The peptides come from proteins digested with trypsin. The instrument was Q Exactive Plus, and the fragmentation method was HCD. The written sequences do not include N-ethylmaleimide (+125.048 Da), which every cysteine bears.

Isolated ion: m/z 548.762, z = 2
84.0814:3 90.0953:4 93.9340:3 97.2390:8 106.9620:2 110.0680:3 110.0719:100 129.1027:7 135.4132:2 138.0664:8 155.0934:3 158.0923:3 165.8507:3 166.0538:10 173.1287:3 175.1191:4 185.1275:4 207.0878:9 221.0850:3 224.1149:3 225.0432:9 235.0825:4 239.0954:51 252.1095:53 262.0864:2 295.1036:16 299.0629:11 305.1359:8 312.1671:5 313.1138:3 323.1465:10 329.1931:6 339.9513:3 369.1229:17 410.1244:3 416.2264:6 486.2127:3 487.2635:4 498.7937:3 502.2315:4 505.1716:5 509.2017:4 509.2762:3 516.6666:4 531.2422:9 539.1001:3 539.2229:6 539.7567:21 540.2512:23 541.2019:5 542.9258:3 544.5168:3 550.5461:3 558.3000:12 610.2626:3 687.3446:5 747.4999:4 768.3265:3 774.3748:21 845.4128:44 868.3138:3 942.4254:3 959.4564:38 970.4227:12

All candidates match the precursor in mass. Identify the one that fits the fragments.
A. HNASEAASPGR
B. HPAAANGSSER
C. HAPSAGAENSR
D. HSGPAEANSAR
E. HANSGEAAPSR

Final answer: A, HNASEAASPGR.

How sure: 99%
Ion assignments:
* 175.1191 = y1
* 329.1931 = y3
* 416.2264 = y4
* 487.2635 = y5
* 558.3000 = y6
* 687.3446 = y7
* 774.3748 = y8
* 845.4128 = y9
* 959.4564 = y10
* 252.1095 = b2
* 323.1465 = b3
* 539.2229 = b5
* 610.2626 = b6
* 768.3265 = b8
* 158.0923 = y1-NH3
* 312.1671 = y3-NH3
* 942.4254 = y10-NH3
* 235.0825 = b2-NH3
* 305.1359 = b3-H2O
* 224.1149 = a2
* 539.7567 = precursor-H2O++
* 540.2512 = precursor-NH3++
* 110.0719 = immonium H